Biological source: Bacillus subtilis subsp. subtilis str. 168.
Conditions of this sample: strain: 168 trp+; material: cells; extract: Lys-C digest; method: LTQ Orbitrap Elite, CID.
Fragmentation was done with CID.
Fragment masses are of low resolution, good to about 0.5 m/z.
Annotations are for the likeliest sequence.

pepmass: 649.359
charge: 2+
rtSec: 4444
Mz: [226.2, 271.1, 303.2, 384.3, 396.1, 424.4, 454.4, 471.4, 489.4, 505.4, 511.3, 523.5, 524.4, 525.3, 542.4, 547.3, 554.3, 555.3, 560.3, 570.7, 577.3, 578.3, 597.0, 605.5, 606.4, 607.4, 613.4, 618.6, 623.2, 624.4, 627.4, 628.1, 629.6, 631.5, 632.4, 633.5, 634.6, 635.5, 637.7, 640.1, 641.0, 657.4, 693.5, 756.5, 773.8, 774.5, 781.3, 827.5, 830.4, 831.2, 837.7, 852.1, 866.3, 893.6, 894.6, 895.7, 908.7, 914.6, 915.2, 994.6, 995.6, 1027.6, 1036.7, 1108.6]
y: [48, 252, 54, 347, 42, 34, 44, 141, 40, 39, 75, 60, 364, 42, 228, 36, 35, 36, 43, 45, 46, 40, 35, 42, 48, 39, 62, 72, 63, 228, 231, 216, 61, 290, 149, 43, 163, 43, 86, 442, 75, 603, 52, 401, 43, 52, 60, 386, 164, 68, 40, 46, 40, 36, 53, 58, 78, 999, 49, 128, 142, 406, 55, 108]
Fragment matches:
y4	489.4
y5	560.3
y6	657.4
y7	756.5
y8	827.5
y9	914.6
y10	1027.6
b2	271.1
b3	384.3
b4	471.4
b5	542.4
b10	1036.7
b4-NH3	454.4
b5-H2O	524.4
b6-NH3	624.4
a6	613.4
precursor-H2O(2+)	640.1
Peptide call: [+57.0215]-VNLSAVPANIDK
Assignment confidence: about even, 60%
Lower-ranked matches: none of these [about even, 40%]
Observed mass: 1296.703 Da